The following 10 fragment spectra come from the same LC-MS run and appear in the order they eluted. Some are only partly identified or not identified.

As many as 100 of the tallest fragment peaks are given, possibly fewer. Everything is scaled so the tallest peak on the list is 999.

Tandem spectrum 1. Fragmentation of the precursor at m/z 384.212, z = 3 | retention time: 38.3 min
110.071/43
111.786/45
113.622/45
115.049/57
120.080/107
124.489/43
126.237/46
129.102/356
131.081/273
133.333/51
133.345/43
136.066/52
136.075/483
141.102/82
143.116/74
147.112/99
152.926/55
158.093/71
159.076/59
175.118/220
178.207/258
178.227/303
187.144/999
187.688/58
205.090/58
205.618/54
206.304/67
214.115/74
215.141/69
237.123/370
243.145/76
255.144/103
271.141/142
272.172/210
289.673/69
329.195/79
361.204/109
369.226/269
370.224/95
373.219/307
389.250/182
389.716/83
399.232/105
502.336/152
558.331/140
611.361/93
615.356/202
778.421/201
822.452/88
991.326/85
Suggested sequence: TISAYK[GG]TPR - 99%
Explained intensity: 40%
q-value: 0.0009
Taxon: Homo sapiens
Order taken from the database: T1-I2, S3-Y5
Peaks accounted for: 136.075 Imm-Y; 158.093 y_1-NH3; 175.118 y_1; 187.144 a_2; 215.141 b_2; 255.144 y_2-NH3; 272.172 y_2; 373.219 y_3; 389.716 b_6^2+; 615.356 y_4; 778.421 b_6

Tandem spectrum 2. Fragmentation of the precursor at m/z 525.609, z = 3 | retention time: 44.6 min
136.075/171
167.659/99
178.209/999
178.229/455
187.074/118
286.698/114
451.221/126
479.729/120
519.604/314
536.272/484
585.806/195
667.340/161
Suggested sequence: QLYVLGHEAM[Oxidation]K[GG]R - 90%
Explained intensity: 47%
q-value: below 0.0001
Taxon: Homo sapiens
Order taken from the database: Q1-L2, H7-R12
Peaks accounted for: 136.075 Imm-Y; 451.221 y_6^2+; 479.729 y_7^2+; 519.604 parent-H2O^3+; 536.272 y_8^2+; 585.806 y_9^2+; 667.340 y_10^2+

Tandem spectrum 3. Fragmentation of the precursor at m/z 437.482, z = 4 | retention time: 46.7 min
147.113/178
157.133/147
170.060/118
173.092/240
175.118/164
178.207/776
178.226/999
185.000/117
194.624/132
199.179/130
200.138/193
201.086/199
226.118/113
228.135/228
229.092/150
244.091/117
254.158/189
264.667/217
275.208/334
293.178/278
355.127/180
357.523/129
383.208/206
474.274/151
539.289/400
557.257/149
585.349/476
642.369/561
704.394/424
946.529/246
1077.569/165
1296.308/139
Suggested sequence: IAEENIMK[GG]SNIDKK - 90%
Explained intensity: 25%
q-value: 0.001
Taxon: Homo sapiens
Order taken from the database: I1-N5, S9-D12
Peaks accounted for: 147.113 y_1; 157.133 a_2; 275.208 y_2; 539.289 y_8^2+; 557.257 b_5; 704.394 y_6; 946.529 y_7; 1077.569 y_8

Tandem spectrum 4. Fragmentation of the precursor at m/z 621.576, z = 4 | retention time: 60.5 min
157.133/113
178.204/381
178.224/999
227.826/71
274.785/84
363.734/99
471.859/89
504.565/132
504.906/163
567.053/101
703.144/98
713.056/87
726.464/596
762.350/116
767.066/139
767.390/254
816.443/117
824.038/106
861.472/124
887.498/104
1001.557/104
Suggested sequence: AISHEHSPSDLEAHFVPLVK[GG]R - 60%
Peaks accounted for: 157.133 a_2; 363.734 y_5^2+; 504.565 b_14^3+; 726.464 y_5; 762.350 b_7; 767.066 y_19^3+; 861.472 y_14^2+

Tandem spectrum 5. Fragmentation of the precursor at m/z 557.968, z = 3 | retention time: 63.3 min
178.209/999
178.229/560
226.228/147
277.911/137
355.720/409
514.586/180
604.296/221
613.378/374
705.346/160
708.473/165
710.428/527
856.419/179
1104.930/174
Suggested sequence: IPETYPFNPPK[GG]VR - 90%
Explained intensity: 36%
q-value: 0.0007
Taxon: Homo sapiens
Order taken from the database: I1-Y5, P6-N8, P10-R13
Peaks accounted for: 355.720 y_5^2+; 604.296 b_5; 613.378 y_4; 710.428 y_5

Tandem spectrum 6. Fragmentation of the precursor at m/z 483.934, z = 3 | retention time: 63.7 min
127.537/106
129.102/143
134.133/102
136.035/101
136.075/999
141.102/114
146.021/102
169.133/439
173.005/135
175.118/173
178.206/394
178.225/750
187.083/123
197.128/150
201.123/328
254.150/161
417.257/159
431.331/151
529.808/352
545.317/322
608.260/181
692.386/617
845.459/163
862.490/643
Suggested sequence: EVYPVGIFQK[GG]R - 99%
Explained intensity: 65%
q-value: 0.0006
Taxon: Homo sapiens
Order taken from the database: E1-Y3, P4-V5, G6-I7
Peaks accounted for: 136.075 Imm-Y; 169.133 internal-PV-CO; 175.118 y_1; 197.128 internal-PV; 201.123 a_2; 254.150 internal-PVG; 417.257 y_2; 529.808 y_8^2+; 545.317 y_3; 692.386 y_4; 845.459 y_6-NH3; 862.490 y_6

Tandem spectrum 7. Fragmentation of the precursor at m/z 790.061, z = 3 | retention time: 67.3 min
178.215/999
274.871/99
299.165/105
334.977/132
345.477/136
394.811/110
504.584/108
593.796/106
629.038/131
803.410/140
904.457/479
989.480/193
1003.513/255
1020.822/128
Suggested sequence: VAGHSLGYGFVNYVTAK[GG]DAER - 60%
Peaks accounted for: 803.410 y_6; 904.457 y_7; 989.480 b_10; 1003.513 y_8

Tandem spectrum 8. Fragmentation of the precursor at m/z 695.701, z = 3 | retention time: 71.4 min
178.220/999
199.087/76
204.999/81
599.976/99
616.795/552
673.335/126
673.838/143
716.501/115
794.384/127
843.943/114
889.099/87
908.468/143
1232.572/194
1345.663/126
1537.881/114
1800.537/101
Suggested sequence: GLVEK[GG]VLPGHFNTFGAER - 90%
Explained intensity: 48%
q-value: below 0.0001
Taxon: Homo sapiens
Order taken from the database: G1-V3, K5-V6, P8-F11, N12-R18
Peaks accounted for: 616.795 y_11^2+; 673.335 y_12^2+; 673.838 y_12^2+ isotope; 794.384 y_7; 843.943 y_14^2+; 908.468 y_15^2+; 1232.572 y_11; 1345.663 y_12

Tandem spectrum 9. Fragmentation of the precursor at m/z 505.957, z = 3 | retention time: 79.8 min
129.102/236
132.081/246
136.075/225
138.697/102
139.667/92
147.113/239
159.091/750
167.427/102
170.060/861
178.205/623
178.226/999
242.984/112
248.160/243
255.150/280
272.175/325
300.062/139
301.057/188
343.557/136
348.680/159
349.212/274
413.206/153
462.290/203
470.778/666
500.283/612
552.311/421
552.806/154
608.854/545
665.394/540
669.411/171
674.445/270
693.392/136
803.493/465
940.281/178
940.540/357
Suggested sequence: WLLYHELVLTTK - 99%
Explained intensity: 57%
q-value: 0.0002
Taxon: Homo sapiens
Order taken from the database: L7-V8
Peaks accounted for: 129.102 y_1-H2O; 136.075 Imm-Y; 147.113 y_1; 159.091 Imm-W; 248.160 y_2; 272.175 a_2; 349.212 y_3; 462.290 y_4; 470.778 y_8^2+; 500.283 parent-NH3^3+; 552.311 y_9^2+; 608.854 y_10^2+; 665.394 y_11^2+; 674.445 y_6; 803.493 y_7; 940.540 y_8

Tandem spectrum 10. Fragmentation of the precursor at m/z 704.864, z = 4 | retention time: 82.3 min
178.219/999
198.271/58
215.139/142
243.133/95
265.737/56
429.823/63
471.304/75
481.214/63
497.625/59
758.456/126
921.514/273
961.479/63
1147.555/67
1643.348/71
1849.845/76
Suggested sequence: LELSVLYKEYAEDDNIYQQK[GG]IK - 55%
Peaks accounted for: 215.139 a_2; 243.133 b_2; 758.456 y_5; 921.514 y_6

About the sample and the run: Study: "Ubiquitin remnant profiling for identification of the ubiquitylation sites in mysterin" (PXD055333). Derived from Homo sapiens. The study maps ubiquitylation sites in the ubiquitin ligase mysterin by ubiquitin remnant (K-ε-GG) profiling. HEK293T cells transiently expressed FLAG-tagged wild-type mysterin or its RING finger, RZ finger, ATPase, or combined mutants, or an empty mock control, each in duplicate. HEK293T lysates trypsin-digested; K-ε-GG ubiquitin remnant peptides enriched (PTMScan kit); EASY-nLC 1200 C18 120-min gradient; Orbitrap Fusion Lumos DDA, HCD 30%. Recorded for this sample: strain: HEK293T; material: cells; extract: K-ε-GG ubiquitin remnant peptide enrichment. Enzyme: trypsin. Fragmentation: HCD; instrument: Orbitrap Fusion Lumos.